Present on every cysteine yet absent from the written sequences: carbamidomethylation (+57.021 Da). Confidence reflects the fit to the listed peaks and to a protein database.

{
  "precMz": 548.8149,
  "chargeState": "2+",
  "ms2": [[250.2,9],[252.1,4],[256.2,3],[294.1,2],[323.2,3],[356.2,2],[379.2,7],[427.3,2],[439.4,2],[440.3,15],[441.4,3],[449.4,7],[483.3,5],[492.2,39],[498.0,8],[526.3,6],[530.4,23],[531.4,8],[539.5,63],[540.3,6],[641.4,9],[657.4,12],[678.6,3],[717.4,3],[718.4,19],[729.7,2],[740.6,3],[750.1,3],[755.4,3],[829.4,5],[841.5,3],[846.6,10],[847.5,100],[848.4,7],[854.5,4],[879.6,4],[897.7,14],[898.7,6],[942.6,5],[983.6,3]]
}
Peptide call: IK[Label:13C(6)15N(2)]EYDALTK[Label:13C(6)15N(2)]
Confidence: very high
Elemental formula: C37[13C]12H81N7[15N]4O16
Monoisotopic mass: 1095.6147 Da
Matched intensity: 68%
Backbone bonds with an ion: 6 of 8
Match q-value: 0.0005
Precursor neutral mass: 1095.615 Da
Annotated peaks:
250.2,b2
256.2,y2
379.2,b3
440.3,y4
441.4,y4 iso1
492.2,y8²⁺
539.5,parent-H2O²⁺
657.4,b5
718.4,y6
829.4,y7-H2O
841.5,b7
847.5,y7
848.4,y7 iso1
942.6,b8
983.6,y8

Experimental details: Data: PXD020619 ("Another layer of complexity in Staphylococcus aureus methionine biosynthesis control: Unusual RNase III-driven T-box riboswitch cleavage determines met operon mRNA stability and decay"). Biological source: Staphylococcus aureus subsp. aureus str. Newman. Sample conditions: strain: Newman; material: cells; medium: chemically defined medium without methionine; treatment: methionine addition after methionine deprivation; dose: 10 mM methionine. Proteolytic enzyme: trypsin. Fragment tolerance: 0.5 m/z.